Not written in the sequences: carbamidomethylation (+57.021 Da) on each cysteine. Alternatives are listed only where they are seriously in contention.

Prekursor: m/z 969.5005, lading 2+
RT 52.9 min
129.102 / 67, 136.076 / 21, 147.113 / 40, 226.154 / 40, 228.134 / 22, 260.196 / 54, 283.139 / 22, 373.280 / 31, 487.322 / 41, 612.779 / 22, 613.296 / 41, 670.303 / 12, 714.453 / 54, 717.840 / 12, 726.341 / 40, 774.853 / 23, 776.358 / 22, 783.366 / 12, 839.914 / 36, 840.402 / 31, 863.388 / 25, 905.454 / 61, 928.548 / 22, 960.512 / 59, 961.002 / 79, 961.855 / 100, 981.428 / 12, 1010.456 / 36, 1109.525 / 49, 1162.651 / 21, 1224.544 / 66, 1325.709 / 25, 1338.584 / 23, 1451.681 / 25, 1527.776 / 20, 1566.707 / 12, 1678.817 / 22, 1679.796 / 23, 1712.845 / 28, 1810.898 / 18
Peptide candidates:
1) KPGQSN[Deamidated]YSFVDNLNLLK: 95%
Mods: deamidation on N6
Chemical formula: C87H136N22O28
Calculated monoisotopic mass: 1936.9894 Da
Error: -1.5 ppm
Bond coverage: 14 of 16
Taxon: Homo sapiens
Measured neutral mass: 1936.986 Da
Annotation: y1-H2O at 129.102, imm Y at 136.076, y1 at 147.113, b2 at 226.154, int NL at 228.134, y2 at 260.196, int PGQ at 283.139, y3 at 373.280, y4 at 487.322, b11²⁺ at 612.779, b6 at 613.296, y6 at 714.453, b13²⁺ at 726.341, b14-NH3²⁺ at 774.853, b7 at 776.358, b14²⁺ at 783.366, b15²⁺ at 839.914, b8 at 863.388, y16²⁺ at 905.454, y8 at 928.548, b9 at 1010.456, b10 at 1109.525, y10 at 1162.651, b11 at 1224.544, y11 at 1325.709, b12 at 1338.584, b13 at 1451.681, y13 at 1527.776, b15 at 1678.817, y15 at 1712.845

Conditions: The sample comes from Homo sapiens. The spectra were recorded with HCD fragmentation.